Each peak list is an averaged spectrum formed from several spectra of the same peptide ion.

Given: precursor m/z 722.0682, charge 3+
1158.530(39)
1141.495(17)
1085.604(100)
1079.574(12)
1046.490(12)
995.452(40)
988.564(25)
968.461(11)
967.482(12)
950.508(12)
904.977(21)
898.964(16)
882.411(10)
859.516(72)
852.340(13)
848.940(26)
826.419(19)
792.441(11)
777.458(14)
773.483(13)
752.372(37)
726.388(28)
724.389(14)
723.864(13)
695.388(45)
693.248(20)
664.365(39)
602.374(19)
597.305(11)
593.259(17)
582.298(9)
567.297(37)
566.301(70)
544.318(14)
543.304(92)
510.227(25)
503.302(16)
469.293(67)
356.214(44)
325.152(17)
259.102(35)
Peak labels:
m/z 503.302: y(5)
m/z 602.374: y(6) +V
m/z 859.516: y(9) +SGL
m/z 988.564: y(10) +E
m/z 1085.604: y(11) +P
m/z 543.304: y(11)²⁺
m/z 904.977: y(17)²⁺
m/z 356.214: b(3) +IEL
m/z 469.293: b(4) +L
m/z 695.388: b(6) +PE
m/z 792.441: b(7) +P
m/z 1079.574: b(9) +WT
m/z 726.388: y(14)-H2O²⁺
m/z 510.227: internal PEPW
Leading candidate: IELLPEPWTPESGLVTAALK - 0.90
Modified residues: none
Bonds covered: 9 of 19

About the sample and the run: organism=Zea mays. Fragmentation | CID.